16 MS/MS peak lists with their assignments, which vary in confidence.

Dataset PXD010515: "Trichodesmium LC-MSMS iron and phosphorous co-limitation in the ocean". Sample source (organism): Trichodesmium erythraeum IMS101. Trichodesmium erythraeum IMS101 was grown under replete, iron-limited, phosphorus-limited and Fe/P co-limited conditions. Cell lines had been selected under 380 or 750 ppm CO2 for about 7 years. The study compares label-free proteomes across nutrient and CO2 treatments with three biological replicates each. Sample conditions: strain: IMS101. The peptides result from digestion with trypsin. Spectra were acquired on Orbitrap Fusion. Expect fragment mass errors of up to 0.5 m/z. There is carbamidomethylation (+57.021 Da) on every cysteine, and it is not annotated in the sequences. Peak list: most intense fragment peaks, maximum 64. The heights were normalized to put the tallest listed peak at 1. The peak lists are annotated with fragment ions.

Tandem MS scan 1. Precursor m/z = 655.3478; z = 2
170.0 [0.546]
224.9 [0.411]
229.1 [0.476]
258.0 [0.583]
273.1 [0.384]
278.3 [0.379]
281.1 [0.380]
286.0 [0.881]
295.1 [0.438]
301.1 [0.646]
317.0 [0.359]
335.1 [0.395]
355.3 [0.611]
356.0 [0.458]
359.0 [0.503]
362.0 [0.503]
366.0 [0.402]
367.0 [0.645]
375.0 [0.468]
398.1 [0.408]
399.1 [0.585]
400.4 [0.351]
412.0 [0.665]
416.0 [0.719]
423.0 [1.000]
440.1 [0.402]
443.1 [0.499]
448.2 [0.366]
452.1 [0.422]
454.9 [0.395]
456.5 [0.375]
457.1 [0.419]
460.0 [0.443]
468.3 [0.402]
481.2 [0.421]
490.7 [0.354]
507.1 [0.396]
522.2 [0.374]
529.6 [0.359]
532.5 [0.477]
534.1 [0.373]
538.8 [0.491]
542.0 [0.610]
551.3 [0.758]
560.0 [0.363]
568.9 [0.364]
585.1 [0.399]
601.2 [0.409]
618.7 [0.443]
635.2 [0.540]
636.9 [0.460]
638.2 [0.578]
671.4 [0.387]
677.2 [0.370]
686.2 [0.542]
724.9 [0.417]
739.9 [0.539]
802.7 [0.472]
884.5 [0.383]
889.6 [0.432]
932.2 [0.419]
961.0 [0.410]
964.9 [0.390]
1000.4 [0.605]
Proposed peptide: no reliable match

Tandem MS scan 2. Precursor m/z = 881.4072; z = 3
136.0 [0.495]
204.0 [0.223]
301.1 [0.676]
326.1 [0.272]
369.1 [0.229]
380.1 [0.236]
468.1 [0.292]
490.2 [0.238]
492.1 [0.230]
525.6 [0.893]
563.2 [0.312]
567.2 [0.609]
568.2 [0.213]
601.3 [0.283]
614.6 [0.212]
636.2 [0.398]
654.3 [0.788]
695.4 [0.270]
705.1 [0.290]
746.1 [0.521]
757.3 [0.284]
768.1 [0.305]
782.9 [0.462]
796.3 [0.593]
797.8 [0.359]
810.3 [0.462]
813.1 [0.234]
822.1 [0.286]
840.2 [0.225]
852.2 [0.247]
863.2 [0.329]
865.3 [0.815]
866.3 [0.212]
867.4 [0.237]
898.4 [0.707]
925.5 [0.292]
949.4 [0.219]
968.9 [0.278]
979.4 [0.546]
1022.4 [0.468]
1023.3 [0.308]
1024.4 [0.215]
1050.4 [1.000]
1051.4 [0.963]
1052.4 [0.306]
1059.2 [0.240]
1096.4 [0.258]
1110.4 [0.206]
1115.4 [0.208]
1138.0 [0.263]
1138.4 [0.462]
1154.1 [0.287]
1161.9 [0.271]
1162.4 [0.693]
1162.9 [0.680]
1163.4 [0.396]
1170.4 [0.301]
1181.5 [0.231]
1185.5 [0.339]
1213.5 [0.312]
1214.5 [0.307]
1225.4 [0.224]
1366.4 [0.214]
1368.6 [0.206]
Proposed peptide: unknown

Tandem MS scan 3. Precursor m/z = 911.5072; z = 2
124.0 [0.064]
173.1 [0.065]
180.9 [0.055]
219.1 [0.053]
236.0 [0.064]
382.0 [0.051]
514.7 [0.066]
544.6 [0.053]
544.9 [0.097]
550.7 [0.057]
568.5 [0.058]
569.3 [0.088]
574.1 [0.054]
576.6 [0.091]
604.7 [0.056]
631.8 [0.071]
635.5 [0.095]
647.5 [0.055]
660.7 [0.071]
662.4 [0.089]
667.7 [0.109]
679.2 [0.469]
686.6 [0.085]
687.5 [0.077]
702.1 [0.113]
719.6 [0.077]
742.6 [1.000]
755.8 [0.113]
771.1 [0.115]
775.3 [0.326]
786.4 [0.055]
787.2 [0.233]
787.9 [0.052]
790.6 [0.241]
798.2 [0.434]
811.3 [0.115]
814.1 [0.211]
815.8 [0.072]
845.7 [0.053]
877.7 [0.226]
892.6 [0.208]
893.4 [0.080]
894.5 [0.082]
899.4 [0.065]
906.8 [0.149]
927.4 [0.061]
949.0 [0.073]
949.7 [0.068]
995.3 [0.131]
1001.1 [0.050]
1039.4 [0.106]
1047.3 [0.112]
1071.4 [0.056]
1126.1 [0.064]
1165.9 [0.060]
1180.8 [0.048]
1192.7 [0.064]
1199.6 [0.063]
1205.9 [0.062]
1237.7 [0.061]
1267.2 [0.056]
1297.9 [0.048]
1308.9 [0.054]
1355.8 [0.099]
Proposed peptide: unidentified

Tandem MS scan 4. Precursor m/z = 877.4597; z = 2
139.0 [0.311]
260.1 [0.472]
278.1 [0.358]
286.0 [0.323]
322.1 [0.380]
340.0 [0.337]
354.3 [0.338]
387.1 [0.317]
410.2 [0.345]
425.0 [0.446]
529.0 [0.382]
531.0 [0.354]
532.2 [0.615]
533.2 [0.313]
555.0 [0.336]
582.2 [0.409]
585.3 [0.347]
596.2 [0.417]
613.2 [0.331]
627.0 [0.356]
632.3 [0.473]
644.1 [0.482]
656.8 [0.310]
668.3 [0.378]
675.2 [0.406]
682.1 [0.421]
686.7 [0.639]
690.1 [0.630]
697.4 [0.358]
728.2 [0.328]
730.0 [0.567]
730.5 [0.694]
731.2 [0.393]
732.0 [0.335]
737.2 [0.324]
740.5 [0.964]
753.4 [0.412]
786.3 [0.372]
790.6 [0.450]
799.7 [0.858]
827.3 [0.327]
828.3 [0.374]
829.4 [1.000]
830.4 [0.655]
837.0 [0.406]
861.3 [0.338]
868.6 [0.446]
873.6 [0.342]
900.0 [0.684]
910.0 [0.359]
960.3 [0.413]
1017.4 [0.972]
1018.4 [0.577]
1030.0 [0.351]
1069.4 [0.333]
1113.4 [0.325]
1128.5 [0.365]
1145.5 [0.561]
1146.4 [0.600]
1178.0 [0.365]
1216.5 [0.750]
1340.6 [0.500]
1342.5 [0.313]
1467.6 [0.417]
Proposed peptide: unassigned

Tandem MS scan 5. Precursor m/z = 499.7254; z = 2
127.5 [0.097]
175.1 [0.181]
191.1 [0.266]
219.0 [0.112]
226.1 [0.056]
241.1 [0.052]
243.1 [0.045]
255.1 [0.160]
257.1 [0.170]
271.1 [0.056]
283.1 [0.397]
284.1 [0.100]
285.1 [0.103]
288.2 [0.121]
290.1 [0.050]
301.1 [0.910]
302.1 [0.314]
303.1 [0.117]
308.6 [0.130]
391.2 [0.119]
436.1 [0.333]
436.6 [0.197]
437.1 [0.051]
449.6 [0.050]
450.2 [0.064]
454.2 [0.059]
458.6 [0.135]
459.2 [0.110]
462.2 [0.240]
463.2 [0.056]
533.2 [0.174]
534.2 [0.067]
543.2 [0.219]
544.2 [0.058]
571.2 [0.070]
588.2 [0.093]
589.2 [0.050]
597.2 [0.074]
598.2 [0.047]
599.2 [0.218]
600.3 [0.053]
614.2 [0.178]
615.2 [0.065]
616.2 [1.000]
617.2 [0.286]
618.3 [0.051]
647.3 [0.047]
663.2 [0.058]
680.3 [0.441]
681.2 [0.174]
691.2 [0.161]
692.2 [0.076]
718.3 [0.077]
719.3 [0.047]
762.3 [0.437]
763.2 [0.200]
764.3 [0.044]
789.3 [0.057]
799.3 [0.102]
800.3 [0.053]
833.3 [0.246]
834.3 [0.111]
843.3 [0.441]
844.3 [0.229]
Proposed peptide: none found

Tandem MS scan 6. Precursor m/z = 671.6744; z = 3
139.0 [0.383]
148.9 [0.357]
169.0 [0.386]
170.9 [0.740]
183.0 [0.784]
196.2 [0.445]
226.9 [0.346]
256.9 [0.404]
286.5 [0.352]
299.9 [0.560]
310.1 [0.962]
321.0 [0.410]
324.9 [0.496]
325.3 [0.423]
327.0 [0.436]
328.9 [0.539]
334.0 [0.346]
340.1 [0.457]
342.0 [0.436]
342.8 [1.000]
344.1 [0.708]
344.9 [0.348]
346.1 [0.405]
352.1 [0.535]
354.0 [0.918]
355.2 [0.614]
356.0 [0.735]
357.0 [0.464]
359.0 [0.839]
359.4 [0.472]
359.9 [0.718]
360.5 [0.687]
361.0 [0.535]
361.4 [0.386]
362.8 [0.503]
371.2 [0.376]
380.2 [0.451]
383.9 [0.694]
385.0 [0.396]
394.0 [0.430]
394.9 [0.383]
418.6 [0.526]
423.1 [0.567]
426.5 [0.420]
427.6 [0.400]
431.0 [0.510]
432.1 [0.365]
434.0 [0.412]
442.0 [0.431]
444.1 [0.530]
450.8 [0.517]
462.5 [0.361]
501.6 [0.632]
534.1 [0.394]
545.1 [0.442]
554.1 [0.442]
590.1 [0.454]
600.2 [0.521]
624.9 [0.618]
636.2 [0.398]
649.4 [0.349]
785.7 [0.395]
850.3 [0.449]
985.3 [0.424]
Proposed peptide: no reliable match

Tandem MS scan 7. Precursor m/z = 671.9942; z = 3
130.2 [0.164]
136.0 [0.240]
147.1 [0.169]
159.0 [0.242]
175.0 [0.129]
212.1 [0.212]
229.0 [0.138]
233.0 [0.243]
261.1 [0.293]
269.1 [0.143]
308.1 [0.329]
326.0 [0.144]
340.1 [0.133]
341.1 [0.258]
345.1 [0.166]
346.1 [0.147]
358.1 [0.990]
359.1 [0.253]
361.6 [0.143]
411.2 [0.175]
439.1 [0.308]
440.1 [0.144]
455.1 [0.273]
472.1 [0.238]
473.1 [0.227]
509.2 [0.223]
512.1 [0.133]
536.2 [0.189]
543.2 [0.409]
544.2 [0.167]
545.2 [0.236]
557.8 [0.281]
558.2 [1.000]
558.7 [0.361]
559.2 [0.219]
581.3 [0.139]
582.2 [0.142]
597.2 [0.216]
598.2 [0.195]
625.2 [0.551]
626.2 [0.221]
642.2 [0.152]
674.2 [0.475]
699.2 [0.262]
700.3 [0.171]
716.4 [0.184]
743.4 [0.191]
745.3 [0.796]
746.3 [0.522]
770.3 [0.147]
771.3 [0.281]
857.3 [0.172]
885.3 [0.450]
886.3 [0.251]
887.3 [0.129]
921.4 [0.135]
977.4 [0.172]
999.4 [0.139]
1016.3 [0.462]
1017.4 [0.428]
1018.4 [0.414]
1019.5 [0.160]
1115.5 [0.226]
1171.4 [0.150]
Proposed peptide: unknown

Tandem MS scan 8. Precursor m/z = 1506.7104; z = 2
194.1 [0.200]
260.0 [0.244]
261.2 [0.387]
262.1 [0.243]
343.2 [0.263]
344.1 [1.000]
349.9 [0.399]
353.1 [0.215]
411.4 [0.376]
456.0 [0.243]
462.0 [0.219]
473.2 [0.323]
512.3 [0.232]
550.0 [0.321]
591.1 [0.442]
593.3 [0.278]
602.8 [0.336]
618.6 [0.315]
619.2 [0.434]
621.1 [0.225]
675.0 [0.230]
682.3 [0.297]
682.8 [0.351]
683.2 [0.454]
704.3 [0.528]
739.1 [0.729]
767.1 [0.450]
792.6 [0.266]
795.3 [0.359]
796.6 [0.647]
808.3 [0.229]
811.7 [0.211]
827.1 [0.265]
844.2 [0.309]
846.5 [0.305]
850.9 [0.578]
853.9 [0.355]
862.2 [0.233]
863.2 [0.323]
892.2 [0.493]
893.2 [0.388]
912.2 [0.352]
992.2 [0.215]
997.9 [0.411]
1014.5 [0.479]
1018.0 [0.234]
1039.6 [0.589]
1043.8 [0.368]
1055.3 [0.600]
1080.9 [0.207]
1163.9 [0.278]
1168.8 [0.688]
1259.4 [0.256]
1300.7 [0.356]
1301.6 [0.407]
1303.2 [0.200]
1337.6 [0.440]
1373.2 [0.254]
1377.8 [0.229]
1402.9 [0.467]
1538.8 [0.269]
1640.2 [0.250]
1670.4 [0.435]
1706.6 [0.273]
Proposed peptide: unknown

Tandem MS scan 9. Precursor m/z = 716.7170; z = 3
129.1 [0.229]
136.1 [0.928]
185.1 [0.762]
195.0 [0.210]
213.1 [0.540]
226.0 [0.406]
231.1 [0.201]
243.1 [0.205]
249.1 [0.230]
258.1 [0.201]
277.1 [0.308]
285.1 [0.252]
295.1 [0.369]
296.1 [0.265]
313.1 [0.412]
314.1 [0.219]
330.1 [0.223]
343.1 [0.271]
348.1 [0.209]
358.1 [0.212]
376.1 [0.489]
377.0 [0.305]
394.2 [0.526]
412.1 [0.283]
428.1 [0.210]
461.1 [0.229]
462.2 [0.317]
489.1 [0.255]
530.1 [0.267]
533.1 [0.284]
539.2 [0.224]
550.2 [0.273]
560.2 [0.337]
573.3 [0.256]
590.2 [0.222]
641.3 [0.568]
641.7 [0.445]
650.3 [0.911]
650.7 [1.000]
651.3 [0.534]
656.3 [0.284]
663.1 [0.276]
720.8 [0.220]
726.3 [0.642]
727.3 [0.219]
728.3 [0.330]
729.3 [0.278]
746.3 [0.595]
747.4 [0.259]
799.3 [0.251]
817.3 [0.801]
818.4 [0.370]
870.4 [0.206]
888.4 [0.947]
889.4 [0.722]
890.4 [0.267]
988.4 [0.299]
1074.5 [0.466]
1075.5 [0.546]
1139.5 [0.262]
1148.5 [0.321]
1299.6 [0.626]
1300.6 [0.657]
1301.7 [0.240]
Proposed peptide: none found

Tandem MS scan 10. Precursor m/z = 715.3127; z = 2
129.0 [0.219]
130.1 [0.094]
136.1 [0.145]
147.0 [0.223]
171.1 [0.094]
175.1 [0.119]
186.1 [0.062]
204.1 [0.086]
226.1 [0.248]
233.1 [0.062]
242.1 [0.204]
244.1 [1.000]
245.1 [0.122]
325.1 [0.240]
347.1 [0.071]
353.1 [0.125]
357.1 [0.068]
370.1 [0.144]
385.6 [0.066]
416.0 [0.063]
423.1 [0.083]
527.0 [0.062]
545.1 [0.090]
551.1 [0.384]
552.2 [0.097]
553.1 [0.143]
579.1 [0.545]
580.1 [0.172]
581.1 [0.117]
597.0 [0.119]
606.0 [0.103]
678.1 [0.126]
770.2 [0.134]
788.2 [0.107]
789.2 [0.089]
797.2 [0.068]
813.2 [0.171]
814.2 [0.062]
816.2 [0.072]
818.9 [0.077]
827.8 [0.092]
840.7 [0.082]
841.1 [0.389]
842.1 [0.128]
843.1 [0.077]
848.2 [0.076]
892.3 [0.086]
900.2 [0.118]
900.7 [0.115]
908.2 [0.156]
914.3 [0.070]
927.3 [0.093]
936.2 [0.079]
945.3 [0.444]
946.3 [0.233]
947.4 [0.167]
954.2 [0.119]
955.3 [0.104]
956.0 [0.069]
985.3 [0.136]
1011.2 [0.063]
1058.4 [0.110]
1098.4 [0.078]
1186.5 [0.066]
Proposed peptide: no peptide assigned

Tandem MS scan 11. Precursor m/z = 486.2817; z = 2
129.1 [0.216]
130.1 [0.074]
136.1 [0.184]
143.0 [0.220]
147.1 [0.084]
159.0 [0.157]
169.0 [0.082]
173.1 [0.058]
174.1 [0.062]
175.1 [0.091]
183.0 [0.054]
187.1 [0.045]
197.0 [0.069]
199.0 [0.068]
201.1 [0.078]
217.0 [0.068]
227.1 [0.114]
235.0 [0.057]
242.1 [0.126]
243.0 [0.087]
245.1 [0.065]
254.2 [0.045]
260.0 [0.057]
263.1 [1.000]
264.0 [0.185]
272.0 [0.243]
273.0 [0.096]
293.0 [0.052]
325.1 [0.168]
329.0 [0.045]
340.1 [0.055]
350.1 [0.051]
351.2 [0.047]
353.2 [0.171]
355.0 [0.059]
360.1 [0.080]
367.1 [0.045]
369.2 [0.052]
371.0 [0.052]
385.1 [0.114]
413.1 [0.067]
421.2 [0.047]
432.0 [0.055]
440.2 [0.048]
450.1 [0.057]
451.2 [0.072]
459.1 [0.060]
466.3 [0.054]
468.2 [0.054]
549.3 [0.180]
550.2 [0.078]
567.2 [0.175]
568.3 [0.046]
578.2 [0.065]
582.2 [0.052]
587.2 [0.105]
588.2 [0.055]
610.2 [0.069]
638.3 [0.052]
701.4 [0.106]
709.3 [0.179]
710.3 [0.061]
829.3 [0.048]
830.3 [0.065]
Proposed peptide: no reliable match

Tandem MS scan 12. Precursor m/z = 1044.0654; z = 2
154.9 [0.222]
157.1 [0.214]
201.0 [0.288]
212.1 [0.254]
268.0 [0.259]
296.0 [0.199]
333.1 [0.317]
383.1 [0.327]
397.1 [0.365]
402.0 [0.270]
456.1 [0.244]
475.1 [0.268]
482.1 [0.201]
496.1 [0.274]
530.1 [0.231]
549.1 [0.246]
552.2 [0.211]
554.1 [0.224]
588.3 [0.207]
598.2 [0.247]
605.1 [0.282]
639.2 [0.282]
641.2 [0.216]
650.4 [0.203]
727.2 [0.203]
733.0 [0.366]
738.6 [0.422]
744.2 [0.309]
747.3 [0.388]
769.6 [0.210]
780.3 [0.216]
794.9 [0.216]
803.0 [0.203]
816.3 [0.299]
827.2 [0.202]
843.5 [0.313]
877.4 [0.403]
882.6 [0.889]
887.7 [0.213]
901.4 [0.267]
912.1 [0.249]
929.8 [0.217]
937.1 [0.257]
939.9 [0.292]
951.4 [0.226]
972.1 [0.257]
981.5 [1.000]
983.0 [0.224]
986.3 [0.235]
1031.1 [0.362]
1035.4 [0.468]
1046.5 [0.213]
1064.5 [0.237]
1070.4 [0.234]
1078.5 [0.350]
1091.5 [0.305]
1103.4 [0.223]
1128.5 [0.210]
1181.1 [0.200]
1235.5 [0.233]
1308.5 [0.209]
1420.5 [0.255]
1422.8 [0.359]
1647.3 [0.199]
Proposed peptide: no peptide assigned

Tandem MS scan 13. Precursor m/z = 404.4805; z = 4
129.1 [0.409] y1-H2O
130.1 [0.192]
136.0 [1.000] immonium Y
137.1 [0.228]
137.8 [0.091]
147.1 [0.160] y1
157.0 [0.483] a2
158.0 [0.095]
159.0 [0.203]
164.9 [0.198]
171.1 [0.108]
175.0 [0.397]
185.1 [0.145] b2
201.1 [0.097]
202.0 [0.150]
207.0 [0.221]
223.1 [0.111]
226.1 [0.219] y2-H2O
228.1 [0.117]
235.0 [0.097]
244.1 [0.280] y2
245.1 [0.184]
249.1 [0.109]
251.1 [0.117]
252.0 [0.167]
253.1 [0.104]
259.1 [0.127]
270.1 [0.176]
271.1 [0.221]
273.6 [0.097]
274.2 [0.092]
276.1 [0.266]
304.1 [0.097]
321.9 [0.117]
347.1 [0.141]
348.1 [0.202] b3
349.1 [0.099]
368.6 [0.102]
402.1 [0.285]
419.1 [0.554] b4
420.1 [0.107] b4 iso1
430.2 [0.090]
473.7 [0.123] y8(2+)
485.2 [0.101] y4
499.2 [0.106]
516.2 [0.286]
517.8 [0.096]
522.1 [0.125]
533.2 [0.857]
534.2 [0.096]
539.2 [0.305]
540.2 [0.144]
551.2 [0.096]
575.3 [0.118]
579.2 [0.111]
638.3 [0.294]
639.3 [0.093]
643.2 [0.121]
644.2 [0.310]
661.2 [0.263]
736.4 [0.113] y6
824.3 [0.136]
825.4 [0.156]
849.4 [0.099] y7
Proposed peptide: ALYAYSPLHNLKPK
Probability correct: 98%
Modifications: none
Protein's organism: Trichodesmium erythraeum

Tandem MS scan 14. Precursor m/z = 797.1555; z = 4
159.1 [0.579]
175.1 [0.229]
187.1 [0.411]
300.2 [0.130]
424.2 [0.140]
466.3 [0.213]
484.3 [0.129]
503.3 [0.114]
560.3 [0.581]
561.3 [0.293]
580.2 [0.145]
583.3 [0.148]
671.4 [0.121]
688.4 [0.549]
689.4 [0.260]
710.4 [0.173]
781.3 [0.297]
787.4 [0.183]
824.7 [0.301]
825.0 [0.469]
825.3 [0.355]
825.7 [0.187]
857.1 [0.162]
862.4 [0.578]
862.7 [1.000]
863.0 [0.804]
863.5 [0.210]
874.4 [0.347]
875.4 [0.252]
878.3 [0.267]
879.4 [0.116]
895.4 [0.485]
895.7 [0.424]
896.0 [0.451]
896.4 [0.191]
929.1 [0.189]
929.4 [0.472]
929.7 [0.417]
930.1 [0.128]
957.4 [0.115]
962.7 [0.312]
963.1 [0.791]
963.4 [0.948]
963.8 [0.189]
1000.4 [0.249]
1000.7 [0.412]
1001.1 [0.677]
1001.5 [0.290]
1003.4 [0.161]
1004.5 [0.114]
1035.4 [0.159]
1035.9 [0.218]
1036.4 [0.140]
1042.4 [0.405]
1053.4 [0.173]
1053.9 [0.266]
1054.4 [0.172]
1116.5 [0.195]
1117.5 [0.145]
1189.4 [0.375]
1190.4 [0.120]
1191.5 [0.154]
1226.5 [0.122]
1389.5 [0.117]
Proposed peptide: unknown

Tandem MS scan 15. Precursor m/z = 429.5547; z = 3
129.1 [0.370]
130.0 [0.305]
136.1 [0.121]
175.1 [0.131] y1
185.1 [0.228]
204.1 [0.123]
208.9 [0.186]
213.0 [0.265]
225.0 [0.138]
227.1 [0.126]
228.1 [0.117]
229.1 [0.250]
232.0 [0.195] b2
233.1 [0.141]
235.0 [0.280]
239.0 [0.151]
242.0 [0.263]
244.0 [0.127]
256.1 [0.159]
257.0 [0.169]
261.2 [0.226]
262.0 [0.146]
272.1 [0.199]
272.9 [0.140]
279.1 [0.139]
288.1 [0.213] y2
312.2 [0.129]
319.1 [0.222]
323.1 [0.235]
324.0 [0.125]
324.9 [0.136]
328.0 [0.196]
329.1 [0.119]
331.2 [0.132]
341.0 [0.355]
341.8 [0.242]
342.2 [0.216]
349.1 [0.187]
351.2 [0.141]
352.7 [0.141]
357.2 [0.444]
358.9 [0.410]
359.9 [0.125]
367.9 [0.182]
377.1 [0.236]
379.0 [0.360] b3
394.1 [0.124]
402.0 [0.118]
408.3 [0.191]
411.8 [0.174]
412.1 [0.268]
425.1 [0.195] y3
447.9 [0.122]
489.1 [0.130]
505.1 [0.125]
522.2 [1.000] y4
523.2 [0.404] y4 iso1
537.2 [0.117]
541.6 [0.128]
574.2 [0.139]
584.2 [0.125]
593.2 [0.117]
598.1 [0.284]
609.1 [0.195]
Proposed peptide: CAFCIIPHLR
Probability correct: 35%

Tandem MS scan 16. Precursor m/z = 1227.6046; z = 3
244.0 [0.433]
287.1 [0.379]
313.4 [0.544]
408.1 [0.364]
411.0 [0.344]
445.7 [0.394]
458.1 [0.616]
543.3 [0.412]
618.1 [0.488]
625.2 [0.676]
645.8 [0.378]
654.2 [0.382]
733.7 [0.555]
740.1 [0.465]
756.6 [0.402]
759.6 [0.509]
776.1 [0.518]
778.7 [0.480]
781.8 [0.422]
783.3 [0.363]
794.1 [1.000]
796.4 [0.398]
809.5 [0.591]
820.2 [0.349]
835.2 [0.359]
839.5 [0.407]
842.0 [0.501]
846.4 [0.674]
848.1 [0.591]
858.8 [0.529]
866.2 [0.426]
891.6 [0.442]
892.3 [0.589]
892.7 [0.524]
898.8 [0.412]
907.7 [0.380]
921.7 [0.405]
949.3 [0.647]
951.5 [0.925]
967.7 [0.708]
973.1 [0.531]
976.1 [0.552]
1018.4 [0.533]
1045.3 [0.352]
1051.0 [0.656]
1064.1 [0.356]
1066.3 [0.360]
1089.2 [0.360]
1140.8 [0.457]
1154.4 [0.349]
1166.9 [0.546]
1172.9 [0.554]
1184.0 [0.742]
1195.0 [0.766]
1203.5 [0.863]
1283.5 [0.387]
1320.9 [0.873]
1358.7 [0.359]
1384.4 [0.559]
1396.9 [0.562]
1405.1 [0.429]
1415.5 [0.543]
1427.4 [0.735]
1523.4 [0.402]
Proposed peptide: no confident match